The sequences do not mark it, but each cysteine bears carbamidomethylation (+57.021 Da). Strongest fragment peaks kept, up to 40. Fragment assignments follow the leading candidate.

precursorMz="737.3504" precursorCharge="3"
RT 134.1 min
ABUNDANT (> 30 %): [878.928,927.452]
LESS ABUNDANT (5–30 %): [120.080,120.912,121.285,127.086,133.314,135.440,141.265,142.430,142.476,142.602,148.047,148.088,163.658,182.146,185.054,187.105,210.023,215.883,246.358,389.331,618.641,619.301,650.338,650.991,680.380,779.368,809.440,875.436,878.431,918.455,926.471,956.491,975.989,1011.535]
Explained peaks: 680.380 is y(5), 809.440 is y(6) +E, 956.491 is y(7) +F, 878.928 is y(15)^2, 927.452 is y(16)^2 +P, 975.989 is y(17)^2 +P, 650.991 is y(17)^3, 918.455 is y(16)-18^2, 185.054 is b(2)-18, 120.080 is immonium F
Possible sequences:
* DSGPPPSTVSEAEFEDIMK[+8.0142]R[+10.0083] (strong, 90%)
Theoretical neutral mass: 2209.0328 Da | Precursor mass error: -1.5 ppm | Intensity explained: 47% | Cleavages seen: 6 of 19 | Residues the ladder does not order: D1-G3, P6-E13, D16-R20

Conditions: Sample organism: Homo sapiens. Triplex SILAC HEK293T, PP7-tagged RNA baits captured with PCP-3xFLAG on M2 FLAG beads; on-bead DTT reduction and trypsin digestion; 50 cm PepMap C18 nano-LC, 180 min gradient; Orbitrap Fusion. Sample details: strain: HEK293T; material: cells; extract: FLAG pull-down of PP7-tagged RNA. The digest was prepared with trypsin. Which instrument and fragmentation? Orbitrap Fusion and HCD.